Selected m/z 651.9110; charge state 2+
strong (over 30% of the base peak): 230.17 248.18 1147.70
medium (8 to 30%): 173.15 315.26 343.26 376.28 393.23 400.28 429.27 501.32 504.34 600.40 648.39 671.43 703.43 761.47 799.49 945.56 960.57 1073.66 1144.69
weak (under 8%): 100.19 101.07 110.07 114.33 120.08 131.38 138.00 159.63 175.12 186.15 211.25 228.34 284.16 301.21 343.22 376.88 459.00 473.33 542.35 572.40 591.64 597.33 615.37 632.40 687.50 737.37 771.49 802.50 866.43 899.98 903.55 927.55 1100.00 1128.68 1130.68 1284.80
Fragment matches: 376.28: y1 +K(tmt) | 504.34: y2 +Q | 632.40: y3 +Q | 703.43: y4 +A | 802.50: y5 +V | 903.55: y6 +T | 960.57: y7 +G | 343.26: b1 +(tmt)-L | 400.28: b2 +G | 501.32: b3 +T | 600.40: b4 +V | 671.43: b5 +A | 799.49: b6 +Q | 927.55: b7 +Q | 615.37: y3-NH3 | 315.26: a1 | 473.33: a3 | 572.40: a4 | 771.49: a6 | 101.07: Imm-Q | 230.17: intact tag
Proposed sequence: (tmt)-LGTVAQQK(tmt) (very strong)
Monoisotopic mass: 1301.8073 Da
Intensity explained: 54%
Backbone bonds with an ion: 7 of 7
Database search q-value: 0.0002
Protein match: Serine/threonine-protein kinase WNK3 (FAM120C, A0A8C0Z3X4)
Position in protein: 2494-2501
Observed mass: 1301.807 Da
Residues the ladder does not order: none

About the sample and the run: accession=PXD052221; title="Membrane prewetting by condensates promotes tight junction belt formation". Derived from Canis lupus familiaris. Sample details: strain: MDCK-II. The digest was prepared with trypsin. Instrument of acquisition: Orbitrap Fusion Lumos.